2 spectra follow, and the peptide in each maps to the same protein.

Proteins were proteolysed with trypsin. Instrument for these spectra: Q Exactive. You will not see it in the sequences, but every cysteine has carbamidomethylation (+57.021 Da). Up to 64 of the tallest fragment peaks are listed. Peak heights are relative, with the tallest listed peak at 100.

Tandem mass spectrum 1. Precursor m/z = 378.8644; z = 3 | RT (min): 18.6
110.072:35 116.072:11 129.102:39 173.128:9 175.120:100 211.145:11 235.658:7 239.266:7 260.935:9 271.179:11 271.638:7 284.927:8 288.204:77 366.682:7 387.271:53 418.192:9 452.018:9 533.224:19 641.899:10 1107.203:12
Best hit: KSDSDNTVLR
Posterior probability: 99%
Competing matches: nothing close
Assigned peaks:
110.072 35 unassigned
116.072 11 unassigned
129.102 39 unassigned
173.128 9 unassigned
175.120 100 y1+
211.145 11 unassigned
235.658 7 y4-H2O++
239.266 7 unassigned
260.935 9 unassigned
271.179 11 y2-NH3+
271.638 7 unassigned
284.927 8 unassigned
288.204 77 y2+
366.682 7 unassigned
387.271 53 y3+
418.192 9 b4+
452.018 9 unassigned
533.224 19 b5+
641.899 10 unassigned
1107.203 12 unassigned

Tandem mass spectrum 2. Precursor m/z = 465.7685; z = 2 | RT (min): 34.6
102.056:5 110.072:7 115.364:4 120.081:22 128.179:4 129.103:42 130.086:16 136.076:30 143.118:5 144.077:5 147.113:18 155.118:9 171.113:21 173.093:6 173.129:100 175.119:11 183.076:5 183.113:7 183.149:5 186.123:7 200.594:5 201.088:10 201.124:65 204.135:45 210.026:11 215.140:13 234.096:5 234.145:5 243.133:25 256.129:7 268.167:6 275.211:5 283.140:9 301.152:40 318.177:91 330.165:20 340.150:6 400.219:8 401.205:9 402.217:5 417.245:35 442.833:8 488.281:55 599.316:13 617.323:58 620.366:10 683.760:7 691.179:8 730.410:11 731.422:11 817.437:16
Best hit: LSIEAVNGK
Posterior probability: 99%
Competing matches: nothing close
Assigned peaks:
102.056 5 imm(E)
110.072 7 unassigned
115.364 4 unassigned
120.081 22 unassigned
128.179 4 unassigned
129.103 42 y1-H2O+
130.086 16 y1-NH3+
136.076 30 unassigned
143.118 5 int(AV-CO)
144.077 5 unassigned
147.113 18 y1+
155.118 9 unassigned
171.113 21 int(AV)
173.093 6 int(EA-CO)
173.129 100 a2+
175.119 11 unassigned
183.076 5 int(EA-H2O)
183.113 7 b2-H2O+
183.149 5 unassigned
186.123 7 y2-H2O+
200.594 5 unassigned
201.088 10 int(EA)
201.124 65 b2+
204.135 45 y2+
210.026 11 unassigned
215.140 13 int(IE-CO)
234.096 5 unassigned
234.145 5 unassigned
243.133 25 int(IE)
256.129 7 unassigned
268.167 6 unassigned
275.211 5 unassigned
283.140 9 unassigned
301.152 40 y3-NH3+
318.177 91 y3+
330.165 20 int(SIE)
340.150 6 unassigned
400.219 8 y4-NH3+
401.205 9 int(SIEA)
402.217 5 unassigned
417.245 35 y4+
442.833 8 unassigned
488.281 55 y5+
599.316 13 y6-H2O+
617.323 58 y6+
620.366 10 unassigned
683.760 7 unassigned
691.179 8 unassigned
730.410 11 y7+
731.422 11 unassigned
817.437 16 y8+

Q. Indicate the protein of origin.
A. Sulfatase-modifying factor enzyme-like domain-containing protein (HMPREF9195_00570, A0AA87TFT5, Treponema medium).

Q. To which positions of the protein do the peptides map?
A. LSIEAVNGK (211-219), KSDSDNTVLR (483-492).

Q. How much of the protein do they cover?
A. 3%, that is 19 of 656 residues.